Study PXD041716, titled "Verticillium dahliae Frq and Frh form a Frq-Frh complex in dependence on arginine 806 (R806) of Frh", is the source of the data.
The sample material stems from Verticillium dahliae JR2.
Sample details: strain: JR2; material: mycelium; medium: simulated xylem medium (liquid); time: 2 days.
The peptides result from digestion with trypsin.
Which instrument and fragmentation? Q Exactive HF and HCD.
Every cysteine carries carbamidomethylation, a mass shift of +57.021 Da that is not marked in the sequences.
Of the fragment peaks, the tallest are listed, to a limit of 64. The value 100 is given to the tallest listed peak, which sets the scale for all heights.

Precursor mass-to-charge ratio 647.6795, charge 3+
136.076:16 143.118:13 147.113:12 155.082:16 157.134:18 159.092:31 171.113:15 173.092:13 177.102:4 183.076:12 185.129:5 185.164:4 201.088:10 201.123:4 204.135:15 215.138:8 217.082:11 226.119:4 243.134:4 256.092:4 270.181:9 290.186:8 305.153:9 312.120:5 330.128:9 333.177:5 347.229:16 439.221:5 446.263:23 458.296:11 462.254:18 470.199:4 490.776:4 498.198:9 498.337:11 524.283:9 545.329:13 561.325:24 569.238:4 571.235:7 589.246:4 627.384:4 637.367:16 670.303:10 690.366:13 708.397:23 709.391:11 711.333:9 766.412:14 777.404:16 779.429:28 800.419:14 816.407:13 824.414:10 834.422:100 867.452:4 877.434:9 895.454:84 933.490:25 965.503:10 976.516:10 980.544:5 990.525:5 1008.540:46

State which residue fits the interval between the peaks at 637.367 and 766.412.
Subtraction gives 129.045, which matches the residue mass of glutamate (E) (129.043).

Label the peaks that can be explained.
y1: 147.113
y3: 347.229
y4: 462.254
y5: 561.325
y6: 690.366
y7: 777.404
y8: 834.422
y9: 933.490
b2: 185.129
b5: 524.283
b6: 637.367
b7: 766.412
b8: 895.454
b9: 1008.540
y8-18: 816.407
b8-18: 877.434
b8-18(2+): 439.221
b9-18: 990.525
a2: 157.134
a8: 867.452
a9: 980.544
internal TV: 201.123
internal LT: 215.138
internal SE: 217.082
internal LE: 243.134
internal LVG: 270.181

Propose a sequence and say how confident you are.
ALTTHLEELVGSEVDTVK (confidence 99%)

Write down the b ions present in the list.
b2, b5, b6, b7, b8 and b9.